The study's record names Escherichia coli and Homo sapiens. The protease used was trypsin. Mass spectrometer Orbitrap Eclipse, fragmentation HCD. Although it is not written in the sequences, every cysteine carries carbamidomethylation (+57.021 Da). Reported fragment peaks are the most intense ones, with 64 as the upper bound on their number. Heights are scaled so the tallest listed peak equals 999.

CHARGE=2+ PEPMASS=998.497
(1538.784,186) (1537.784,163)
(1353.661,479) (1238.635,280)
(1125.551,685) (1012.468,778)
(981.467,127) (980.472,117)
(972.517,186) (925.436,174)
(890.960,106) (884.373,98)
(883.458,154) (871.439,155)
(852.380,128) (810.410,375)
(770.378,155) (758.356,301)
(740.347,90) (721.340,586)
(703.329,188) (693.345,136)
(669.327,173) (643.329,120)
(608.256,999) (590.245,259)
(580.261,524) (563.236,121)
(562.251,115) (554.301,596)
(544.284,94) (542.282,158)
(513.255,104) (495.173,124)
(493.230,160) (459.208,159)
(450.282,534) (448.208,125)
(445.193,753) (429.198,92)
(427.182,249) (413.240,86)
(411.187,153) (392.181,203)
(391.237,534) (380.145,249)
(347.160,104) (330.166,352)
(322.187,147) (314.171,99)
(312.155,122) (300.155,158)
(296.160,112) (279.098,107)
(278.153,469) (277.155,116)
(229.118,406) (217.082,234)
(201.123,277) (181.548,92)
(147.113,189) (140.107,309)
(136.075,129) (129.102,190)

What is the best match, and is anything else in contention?
1. TDLEK(prop)DIISDTSGDFRK: 90%

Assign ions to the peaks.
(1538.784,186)[y13 iso1] (1537.784,163)[y13]
(1353.661,479)[y12] (1238.635,280)[y11]
(1125.551,685)[y10] (1012.468,778)[y9]
(981.467,127)[unassigned] (980.472,117)[unassigned]
(972.517,186)[unassigned] (925.436,174)[y8]
(890.960,106)[unassigned] (884.373,98)[unassigned]
(883.458,154)[unassigned] (871.439,155)[b7]
(852.380,128)[unassigned] (810.410,375)[y7]
(770.378,155)[unassigned] (758.356,301)[b6]
(740.347,90)[b6-H2O] (721.340,586)[unassigned]
(703.329,188)[unassigned] (693.345,136)[unassigned]
(669.327,173)[unassigned] (643.329,120)[b5]
(608.256,999)[unassigned] (590.245,259)[unassigned]
(580.261,524)[unassigned] (563.236,121)[unassigned]
(562.251,115)[unassigned] (554.301,596)[unassigned]
(544.284,94)[unassigned] (542.282,158)[internal-DLEK(prop)]
(513.255,104)[unassigned] (495.173,124)[unassigned]
(493.230,160)[unassigned] (459.208,159)[b4]
(450.282,534)[y3] (448.208,125)[unassigned]
(445.193,753)[unassigned] (429.198,92)[internal-EK(prop)D]
(427.182,249)[unassigned] (413.240,86)[internal-K(prop)DI]
(411.187,153)[internal-EK(prop)D-H2O] (392.181,203)[unassigned]
(391.237,534)[unassigned] (380.145,249)[unassigned]
(347.160,104)[unassigned] (330.166,352)[b3]
(322.187,147)[unassigned] (314.171,99)[unassigned]
(312.155,122)[b3-H2O] (300.155,158)[unassigned]
(296.160,112)[unassigned] (279.098,107)[unassigned]
(278.153,469)[unassigned] (277.155,116)[unassigned]
(229.118,406)[unassigned] (217.082,234)[b2]
(201.123,277)[unassigned] (181.548,92)[unassigned]
(147.113,189)[y1] (140.107,309)[unassigned]
(136.075,129)[unassigned] (129.102,190)[y1-H2O]

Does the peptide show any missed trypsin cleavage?
The peptide has 1, after R16.

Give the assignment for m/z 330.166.
The peak at m/z 330.166 belongs to b3, i.e. the first 3 residues (TDL), charge 1+.

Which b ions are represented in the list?
b2, b3, b4, b5, b6 and b7.